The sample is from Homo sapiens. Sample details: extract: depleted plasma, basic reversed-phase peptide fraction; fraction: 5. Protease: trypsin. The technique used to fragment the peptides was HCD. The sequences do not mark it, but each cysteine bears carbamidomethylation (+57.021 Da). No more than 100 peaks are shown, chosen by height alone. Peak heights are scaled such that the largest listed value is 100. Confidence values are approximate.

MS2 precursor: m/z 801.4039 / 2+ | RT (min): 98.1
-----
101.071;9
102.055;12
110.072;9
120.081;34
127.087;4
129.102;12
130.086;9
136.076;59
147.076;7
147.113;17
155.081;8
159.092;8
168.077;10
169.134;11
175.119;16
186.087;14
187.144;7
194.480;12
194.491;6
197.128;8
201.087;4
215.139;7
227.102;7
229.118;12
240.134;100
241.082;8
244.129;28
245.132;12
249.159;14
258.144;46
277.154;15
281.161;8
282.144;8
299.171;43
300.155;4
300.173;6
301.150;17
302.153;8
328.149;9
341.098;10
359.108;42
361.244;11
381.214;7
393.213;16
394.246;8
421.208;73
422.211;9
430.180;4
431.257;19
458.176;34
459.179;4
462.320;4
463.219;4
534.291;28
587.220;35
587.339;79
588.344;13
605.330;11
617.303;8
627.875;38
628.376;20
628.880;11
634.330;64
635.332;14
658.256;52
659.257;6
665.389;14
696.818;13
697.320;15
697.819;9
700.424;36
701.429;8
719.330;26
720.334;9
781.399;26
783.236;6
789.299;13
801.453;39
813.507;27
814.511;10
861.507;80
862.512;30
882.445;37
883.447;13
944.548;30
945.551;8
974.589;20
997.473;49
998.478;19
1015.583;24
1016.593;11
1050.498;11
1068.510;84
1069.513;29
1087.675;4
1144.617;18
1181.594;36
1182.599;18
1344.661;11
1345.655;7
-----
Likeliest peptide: (carb)-TLYLADTFPTNFR - 99%
Mods: carbamylation on the N-terminus | Formula: C74H108N18O22 | Calculated mass: 1600.7886 Da | Matched intensity: 40% | Backbone bonds with an ion: 8 of 12 | From protein: Plasma serine protease inhibitor (SERPINA5, P05154) | Protein positions: 151-163
What each peak is: 175.119: y1, 634.330: y5, 781.399: y6, 882.445: y7, 997.473: y8, 1068.510: y9, 1181.594: y10, 1344.661: y11, 258.144: b2, 421.208: b3, 534.291: b4, 605.330: b5, 617.303: y5-17, 1050.498: y9-18, 240.134: b2-18, 393.213: a3, 300.155: int LAD, 463.219: int YLAD, 120.081: imm. F, 136.076: imm. Y, 422.211: b3 M+1, 635.332: y5 M+1, 883.447: y7 M+1, 998.478: y8 M+1, 1069.513: y9 M+1, 1182.599: y10 M+1, 1345.655: y11 M+1